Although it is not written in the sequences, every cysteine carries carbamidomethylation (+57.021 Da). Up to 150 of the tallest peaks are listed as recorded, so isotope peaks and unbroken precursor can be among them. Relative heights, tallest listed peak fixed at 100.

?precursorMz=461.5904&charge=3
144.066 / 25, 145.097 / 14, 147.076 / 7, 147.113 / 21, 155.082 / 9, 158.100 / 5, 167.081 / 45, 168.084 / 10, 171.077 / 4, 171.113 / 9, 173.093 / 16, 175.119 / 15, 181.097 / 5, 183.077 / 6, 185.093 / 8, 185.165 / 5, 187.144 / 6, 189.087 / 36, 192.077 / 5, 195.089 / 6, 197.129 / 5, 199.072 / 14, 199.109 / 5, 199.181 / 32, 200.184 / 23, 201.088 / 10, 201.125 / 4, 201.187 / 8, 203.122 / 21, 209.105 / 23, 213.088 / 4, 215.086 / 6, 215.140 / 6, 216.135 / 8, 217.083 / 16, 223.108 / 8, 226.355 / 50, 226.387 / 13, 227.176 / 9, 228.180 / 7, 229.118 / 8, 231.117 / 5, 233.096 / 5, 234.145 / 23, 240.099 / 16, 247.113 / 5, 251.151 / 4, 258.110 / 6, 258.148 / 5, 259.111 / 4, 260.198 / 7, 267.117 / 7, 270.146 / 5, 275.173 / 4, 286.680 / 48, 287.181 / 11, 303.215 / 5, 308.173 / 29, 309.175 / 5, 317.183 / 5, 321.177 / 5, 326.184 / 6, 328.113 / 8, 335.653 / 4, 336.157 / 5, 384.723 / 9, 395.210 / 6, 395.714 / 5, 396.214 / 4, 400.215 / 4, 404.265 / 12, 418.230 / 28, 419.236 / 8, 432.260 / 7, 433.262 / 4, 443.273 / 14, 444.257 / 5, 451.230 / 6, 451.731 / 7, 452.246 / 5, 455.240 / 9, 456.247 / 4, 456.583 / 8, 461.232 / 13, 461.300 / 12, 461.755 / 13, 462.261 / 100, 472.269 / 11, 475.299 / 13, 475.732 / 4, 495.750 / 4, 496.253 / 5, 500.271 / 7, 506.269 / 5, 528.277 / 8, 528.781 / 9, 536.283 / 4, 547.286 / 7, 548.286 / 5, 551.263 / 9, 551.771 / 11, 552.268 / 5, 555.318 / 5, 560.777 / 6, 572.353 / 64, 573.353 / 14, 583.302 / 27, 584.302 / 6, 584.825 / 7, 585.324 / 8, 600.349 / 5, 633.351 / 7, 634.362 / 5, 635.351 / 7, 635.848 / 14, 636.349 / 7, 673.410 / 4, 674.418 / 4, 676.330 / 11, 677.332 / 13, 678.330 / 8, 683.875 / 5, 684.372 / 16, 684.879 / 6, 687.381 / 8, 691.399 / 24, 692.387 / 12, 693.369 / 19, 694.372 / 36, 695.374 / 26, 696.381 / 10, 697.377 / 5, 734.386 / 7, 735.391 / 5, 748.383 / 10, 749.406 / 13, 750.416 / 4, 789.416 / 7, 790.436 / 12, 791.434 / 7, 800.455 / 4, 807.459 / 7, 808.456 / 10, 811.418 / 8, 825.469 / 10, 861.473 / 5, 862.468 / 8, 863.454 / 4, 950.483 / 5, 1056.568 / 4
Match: AHVFQIDPATKR
How sure: near certain, 99%
Runners-up: none found
Mods: none
Error: +2.0 ppm
Intensity explained: 19%
Backbone bonds with an ion: 10 of 11
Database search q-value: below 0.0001
Protein: Homer protein homolog 3 (HOMER3, Q9NSC5)
Residues: 14-25
Neutral mass: 1381.749 Da
Annotation: y_1+ (175.119), y_2+ (303.215), y_3+ (404.265), y_4+ (475.299), y_5+ (572.353), y_5++ (286.680), y_6+ (687.381), y_7+ (800.455), b_2+ (209.105), b_3+ (308.173), b_4+ (455.240), b_5+ (583.302), b_7+ (811.418), internal PAT (270.146), y_5++ M+1 (287.181), b_3+ M+1 (309.175), b_4+ M+1 (456.247), y_5+ M+1 (573.353), b_5+ M+1 (584.302)

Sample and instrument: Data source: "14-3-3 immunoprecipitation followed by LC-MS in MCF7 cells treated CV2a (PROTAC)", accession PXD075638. The sample analysed here came from Homo sapiens. The digest was prepared with trypsin. The instrument in this experiment was Orbitrap Exploris 480; ions were fragmented by HCD.